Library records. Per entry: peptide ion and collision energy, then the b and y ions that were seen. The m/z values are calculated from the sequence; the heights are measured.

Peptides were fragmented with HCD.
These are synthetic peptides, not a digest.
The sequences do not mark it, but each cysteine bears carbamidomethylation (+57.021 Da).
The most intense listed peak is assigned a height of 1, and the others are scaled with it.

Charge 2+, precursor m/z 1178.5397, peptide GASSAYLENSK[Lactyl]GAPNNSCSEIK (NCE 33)
mz[129.066]=0.32 (b2) / mz[147.113]=0.57 (y1) / mz[260.197]=0.65 (y2) / mz[476.271]=0.56 (y4) / mz[537.230]=0.49 (b6) /
mz[779.357]=0.43 (b8) / mz[1176.531]=1.00 (y11)

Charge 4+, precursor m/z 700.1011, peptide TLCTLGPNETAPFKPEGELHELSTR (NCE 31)
mz[175.119]=0.24 (y1) / mz[215.139]=0.87 (b2) / mz[248.133]=0.01 (y6(3+)) / mz[276.167]=0.16 (y2) / mz[363.199]=0.12 (y3) /
mz[371.696]=0.32 (y6(2+)) / mz[375.170]=0.54 (b3) / mz[428.238]=0.32 (y7(2+)) / mz[476.217]=0.14 (b4) / mz[476.283]=0.26 (y4) /
mz[521.270]=0.19 (y9(2+)) / mz[547.286]=0.09 (y14(3+)) / mz[570.965]=0.03 (y15(3+)) / mz[585.791]=0.01 (y10(2+)) / mz[604.648]=0.02 (y16(3+)) /
mz[605.325]=0.27 (y5) / mz[634.318]=0.86 (y11(2+)) / mz[646.323]=0.05 (b6) / mz[647.662]=0.10 (y17(3+)) / mz[685.676]=0.07 (y18(3+)) /
mz[698.365]=0.20 (y12(2+)) / mz[718.027]=0.68 (y19(3+)) / mz[731.693]=0.28 (b20(3+)) / mz[737.034]=0.86 (y20(3+)) / mz[742.384]=0.22 (y6) /
mz[743.376]=0.09 (b7) / mz[774.729]=0.21 (y21(3+)) / mz[808.412]=0.07 (y22(3+)) / mz[820.426]=1.00 (y14(2+)) / mz[855.468]=0.08 (y7) /
mz[855.944]=0.45 (y15(2+)) / mz[861.755]=0.08 (y23(3+)) / mz[899.450]=0.04 (y24(3+)) / mz[906.468]=0.31 (y16(2+)) / mz[970.989]=0.16 (y17(2+)) /
mz[984.511]=0.04 (y8) / mz[986.461]=0.04 (b9) / mz[1028.011]=0.22 (y18(2+)) / mz[1028.506]=0.19 (b19(2+)) / mz[1076.537]=0.27 (y19(2+)) /
mz[1097.036]=0.05 (b20(2+)) / mz[1105.048]=0.60 (y20(2+)) / mz[1161.557]=0.01 (b21(2+)) / mz[1161.590]=0.17 (y21(2+)) / mz[1170.575]=0.01 (y10) /
mz[1212.114]=0.08 (y22(2+)) / mz[1267.628]=0.66 (y11) / mz[1292.129]=0.01 (y23(2+)) / mz[1395.723]=0.03 (y12) / mz[1542.791]=0.02 (y13) /
mz[1639.844]=0.08 (y14)

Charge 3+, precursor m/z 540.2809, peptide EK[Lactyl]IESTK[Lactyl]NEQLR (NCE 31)
mz[144.605]=0.01 (y2(2+)) / mz[175.119]=0.99 (y1) / mz[273.156]=0.01 (y4(2+)) / mz[288.203]=0.54 (y2) / mz[330.166]=0.39 (b2) /
mz[416.262]=0.28 (y3) / mz[430.235]=0.07 (y6(2+)) / mz[443.250]=0.26 (b3) / mz[480.759]=0.05 (y7(2+)) / mz[524.275]=0.02 (y8(2+)) /
mz[545.304]=0.27 (y4) / mz[572.293]=0.16 (b4) / mz[645.338]=0.04 (y10(2+)) / mz[659.347]=1.00 (y5) / mz[760.372]=0.06 (b6) /
mz[859.463]=0.11 (y6) / mz[960.488]=0.07 (b7) / mz[960.511]=0.07 (y7) / mz[1047.543]=0.03 (y8) / mz[1176.585]=0.03 (y9)

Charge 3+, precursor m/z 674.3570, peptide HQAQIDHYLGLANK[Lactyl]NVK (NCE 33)
mz[147.113]=0.13 (y1) / mz[246.181]=0.07 (y2) / mz[266.125]=0.33 (b2) / mz[337.162]=0.05 (b3) / mz[347.169]=0.01 (b6(2+)) /
mz[360.224]=0.12 (y3) / mz[373.214]=0.01 (y6(2+)) / mz[415.699]=1.00 (b7(2+)) / mz[465.220]=0.13 (b4) / mz[497.230]=0.31 (b8(2+)) /
mz[553.773]=0.08 (b9(2+)) / mz[560.340]=0.10 (y4) / mz[578.305]=0.09 (b5) / mz[582.283]=0.20 (b10(2+)) / mz[596.340]=0.01 (y10(2+)) /
mz[638.825]=0.05 (b11(2+)) / mz[664.870]=0.05 (y11(2+)) / mz[674.383]=0.20 (y5) / mz[693.331]=0.67 (b6) / mz[722.383]=0.02 (y12(2+)) /
mz[731.365]=0.06 (b13(2+)) / mz[745.420]=0.23 (y6) / mz[778.925]=0.01 (y13(2+)) / mz[830.390]=0.28 (b7) / mz[858.504]=0.09 (y7) /
mz[878.473]=0.09 (y15(2+)) / mz[888.445]=0.01 (b15(2+)) / mz[915.526]=0.64 (y8) / mz[942.502]=0.05 (y16(2+)) / mz[993.454]=0.02 (b8) /
mz[1028.610]=0.45 (y9) / mz[1106.538]=0.02 (b9) / mz[1191.673]=0.17 (y10) / mz[1276.643]=0.02 (b11) / mz[1328.732]=0.03 (y11) /
mz[1443.759]=0.03 (y12) / mz[1461.723]=0.02 (b13)

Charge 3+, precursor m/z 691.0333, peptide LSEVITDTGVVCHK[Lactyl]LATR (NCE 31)
mz[175.119]=1.00 (y1) / mz[201.123]=0.54 (b2) / mz[330.166]=0.45 (b3) / mz[347.204]=0.17 (y3) / mz[429.234]=0.27 (b4) /
mz[460.288]=0.11 (y4) / mz[542.318]=0.08 (b5) / mz[660.404]=0.09 (y5) / mz[714.867]=0.19 (y12(2+)) / mz[765.391]=0.12 (y13(2+)) /
mz[797.463]=0.10 (y6) / mz[821.933]=0.01 (y14(2+)) / mz[859.441]=0.09 (b8) / mz[862.948]=0.08 (b15(2+)) / mz[871.467]=0.04 (y15(2+)) /
mz[935.988]=0.02 (y16(2+)) / mz[948.990]=0.02 (b17(2+)) / mz[1056.562]=0.03 (y8) / mz[1212.652]=0.02 (y10) / mz[1411.689]=0.01 (b13)